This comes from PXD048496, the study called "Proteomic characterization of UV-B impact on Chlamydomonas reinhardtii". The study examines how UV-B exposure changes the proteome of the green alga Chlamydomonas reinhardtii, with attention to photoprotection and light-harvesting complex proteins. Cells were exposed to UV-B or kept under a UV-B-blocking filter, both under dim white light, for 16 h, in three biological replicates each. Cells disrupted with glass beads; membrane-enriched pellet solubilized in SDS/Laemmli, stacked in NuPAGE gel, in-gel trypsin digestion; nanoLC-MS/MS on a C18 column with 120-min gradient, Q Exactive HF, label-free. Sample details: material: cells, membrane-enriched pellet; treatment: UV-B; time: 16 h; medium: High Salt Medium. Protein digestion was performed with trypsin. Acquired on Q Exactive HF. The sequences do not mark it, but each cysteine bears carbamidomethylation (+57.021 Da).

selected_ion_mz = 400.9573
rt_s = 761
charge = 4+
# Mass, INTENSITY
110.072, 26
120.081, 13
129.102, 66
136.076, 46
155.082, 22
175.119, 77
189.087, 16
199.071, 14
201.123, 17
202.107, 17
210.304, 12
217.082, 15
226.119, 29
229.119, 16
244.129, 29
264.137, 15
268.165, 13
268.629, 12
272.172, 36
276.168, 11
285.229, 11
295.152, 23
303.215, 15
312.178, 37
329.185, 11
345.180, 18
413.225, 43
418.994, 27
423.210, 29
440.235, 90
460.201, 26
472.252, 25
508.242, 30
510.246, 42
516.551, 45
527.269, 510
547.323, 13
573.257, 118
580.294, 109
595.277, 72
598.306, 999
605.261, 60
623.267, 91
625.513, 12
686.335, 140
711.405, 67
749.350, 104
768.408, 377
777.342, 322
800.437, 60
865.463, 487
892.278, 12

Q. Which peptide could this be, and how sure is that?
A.
1) IDTDKYPGIASQHR, 99%

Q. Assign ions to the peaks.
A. 175.119 [y1+]; 312.178 [y2+]; 440.235 [y3+]; 527.269 [y4+]; 264.137 [y4++]; 598.306 [y5+]; 768.408 [y7+]; 865.463 [y8+]; 229.119 [b2+]; 295.152 [y2-NH3+]; 423.210 [y3-NH3+]; 510.246 [y4-NH3+]; 580.294 [y5-H2O+]; 201.123 [a2+]; 155.082 [int. PG]; 189.087 [int. DT-CO]; 199.071 [int. DT-H2O]; 217.082 [int. DT]; 244.129 [int. DK]; 268.165 [int. PGI]; 345.180 [int. TDK]; 460.201 [int. DTDK]; 508.242 [int. TDKY]; 110.072 [imm H]; 136.076 [imm Y]

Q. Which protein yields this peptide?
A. Thioredoxin y (TRXy, Q84XS2), residues 94 to 107.

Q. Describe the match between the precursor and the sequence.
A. The m/z should be 400.9574 in theory, so the error is -0.3 ppm.

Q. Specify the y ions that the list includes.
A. y1, y2, y3, y4, y5, y7 and y8.